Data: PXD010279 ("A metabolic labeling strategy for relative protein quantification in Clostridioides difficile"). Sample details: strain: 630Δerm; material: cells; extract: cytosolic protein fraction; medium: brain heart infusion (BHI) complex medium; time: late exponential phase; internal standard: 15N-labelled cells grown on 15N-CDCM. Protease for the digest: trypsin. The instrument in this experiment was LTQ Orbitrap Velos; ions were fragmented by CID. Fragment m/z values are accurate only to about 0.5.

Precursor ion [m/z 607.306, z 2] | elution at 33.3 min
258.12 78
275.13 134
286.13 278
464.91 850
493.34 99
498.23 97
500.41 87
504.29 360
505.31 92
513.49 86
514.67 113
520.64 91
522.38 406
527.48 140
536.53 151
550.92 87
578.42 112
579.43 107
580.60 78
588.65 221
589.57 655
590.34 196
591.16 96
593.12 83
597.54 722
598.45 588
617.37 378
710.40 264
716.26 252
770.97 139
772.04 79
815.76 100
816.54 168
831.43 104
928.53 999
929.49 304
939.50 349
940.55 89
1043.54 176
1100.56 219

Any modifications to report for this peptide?
The answer is no.

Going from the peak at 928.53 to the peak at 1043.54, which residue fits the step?
A residue mass of 115.03, that of aspartate (D), matches the observed gap of 115.01.

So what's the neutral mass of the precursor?
1212.597 Da, i.e. (m/z − 1.00728) × 2.

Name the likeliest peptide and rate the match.
IGDPDVINDQK (0.99)

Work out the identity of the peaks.
  275.13 y2+
  286.13 b3+
  464.91 y8++
  498.23 b5+
  504.29 y4+
  505.31 y4+ isotope
  522.38 y9++
  550.92 y10++
  617.37 y5+
  710.40 b7+
  831.43 y7+
  928.53 y8+
  929.49 y8+ isotope
  939.50 b9+
  940.55 b9+ isotope
  1043.54 y9+
  1100.56 y10+